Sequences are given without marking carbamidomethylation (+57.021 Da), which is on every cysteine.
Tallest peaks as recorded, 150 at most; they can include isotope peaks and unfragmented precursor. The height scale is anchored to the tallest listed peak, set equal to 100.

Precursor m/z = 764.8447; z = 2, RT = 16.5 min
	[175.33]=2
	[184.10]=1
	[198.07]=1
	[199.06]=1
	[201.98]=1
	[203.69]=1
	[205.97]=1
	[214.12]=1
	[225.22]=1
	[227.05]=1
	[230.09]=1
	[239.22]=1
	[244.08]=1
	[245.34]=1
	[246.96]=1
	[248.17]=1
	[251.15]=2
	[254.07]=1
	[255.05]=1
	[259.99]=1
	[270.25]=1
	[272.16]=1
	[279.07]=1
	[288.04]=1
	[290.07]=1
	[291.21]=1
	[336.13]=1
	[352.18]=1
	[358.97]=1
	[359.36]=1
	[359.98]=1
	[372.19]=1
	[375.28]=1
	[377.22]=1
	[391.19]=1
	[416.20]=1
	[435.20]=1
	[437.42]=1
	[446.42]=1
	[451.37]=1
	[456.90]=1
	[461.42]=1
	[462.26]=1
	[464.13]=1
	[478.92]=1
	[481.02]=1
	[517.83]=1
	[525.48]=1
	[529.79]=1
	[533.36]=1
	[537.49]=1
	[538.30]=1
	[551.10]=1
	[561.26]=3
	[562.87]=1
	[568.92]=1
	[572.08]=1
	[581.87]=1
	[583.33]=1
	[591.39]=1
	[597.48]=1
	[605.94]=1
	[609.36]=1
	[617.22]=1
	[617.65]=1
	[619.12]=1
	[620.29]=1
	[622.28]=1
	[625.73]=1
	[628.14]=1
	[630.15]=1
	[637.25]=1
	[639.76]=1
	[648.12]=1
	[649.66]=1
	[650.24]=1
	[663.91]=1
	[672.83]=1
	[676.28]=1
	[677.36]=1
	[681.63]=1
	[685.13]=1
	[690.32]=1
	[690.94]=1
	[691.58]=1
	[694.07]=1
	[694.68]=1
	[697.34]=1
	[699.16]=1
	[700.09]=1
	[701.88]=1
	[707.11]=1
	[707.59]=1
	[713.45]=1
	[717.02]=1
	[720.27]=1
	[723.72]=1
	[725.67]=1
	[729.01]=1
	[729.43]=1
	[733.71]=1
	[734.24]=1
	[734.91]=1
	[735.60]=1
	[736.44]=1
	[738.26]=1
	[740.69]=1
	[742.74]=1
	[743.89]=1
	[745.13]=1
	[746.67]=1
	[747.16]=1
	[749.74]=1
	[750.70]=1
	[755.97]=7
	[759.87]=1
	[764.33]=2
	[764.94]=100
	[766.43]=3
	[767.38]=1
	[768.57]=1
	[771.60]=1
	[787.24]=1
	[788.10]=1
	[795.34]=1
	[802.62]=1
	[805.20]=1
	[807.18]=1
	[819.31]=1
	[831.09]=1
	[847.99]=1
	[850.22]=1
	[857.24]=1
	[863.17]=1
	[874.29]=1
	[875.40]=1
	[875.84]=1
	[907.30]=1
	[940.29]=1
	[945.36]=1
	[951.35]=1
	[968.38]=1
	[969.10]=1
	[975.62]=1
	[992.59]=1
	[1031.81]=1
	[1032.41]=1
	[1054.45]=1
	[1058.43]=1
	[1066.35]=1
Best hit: MFGGSGTSSRPSSN(+0.98)R (0.95)
Molecular formula: C60H97N21O24S | Calculated mass: 1527.6736 Da | Matched intensity: 14% | Backbone bonds with an ion: 6 of 14
Fragment annotation: 290.07 y2, 464.13 y4, 561.26 y5, 625.73 y13++, 699.16 y14++, 279.07 b2, 336.13 b3, 968.38 b10, 272.16 y2-H2O, 874.29 y8-NH3, 1032.41 y10-NH3, 951.35 b10-NH3, 251.15 a2, 755.97 prec-H2O++, 875.40 y8-NH3 iso1

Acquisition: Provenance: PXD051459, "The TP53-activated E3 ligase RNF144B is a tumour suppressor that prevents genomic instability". The biological material was derived from Mus musculus. The sample: material: oncogene-expressing (E1A, HRas G12V) mouse embryonic fibroblasts; genotype: control shRNA (Renilla); medium: DMEM with 10% FBS. enzyme=trypsin. Which instrument and fragmentation? Orbitrap Eclipse and HCD. MS2 resolution: low (0.5 m/z tolerance).